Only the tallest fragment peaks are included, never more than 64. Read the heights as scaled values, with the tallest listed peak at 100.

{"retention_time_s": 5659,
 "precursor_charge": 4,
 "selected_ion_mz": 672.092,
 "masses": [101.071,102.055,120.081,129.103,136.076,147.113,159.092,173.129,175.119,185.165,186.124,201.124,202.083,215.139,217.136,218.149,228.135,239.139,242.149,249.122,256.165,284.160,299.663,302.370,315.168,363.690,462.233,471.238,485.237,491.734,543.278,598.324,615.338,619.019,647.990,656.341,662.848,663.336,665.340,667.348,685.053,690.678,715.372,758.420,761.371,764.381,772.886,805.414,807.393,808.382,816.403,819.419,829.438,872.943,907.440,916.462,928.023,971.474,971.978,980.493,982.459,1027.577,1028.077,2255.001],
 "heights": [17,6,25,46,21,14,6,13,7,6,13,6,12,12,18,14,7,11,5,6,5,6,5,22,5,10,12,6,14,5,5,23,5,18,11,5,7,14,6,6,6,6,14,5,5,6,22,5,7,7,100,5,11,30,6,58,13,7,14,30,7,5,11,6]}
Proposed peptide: [+42.0106]-QISNLQQSISDAEQRGENALKDAK - 0.99
Monoisotopic mass: 2684.3366 Da
Matched intensity: 56%
Source protein: Keratin, type II cytoskeletal 1 (KRT1, P04264)
Measured neutral mass: 2684.339 Da
Annotation: imm(Q) = 101.071 | imm(E) = 102.055 | y1-H2O = 129.103 | y1 = 147.113 | y2-NH3 = 201.124 | internal SN = 202.083 | y2 = 218.149 | internal NL = 228.135 | internal LQ = 242.149 | a2 = 256.165 | b2 = 284.160 | y3-H2O = 315.168 | b4 = 485.237 | b5 = 598.324 | y11++ = 615.338 | y13++ = 715.372 | y14-NH3++ = 764.381 | y14++ = 772.886 | y15-H2O++ = 807.393 | y15++ = 816.403 | y16++ = 872.943 | y17++ = 916.462 | y18-H2O++ = 971.474 | y18-NH3++ = 971.978 | y18++ = 980.493

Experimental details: The sample was prepared from Homo sapiens. Sample conditions: material: cultured breast cancer cells; fraction: 01. Digestion protease: trypsin. The peptide ions were fragmented by HCD.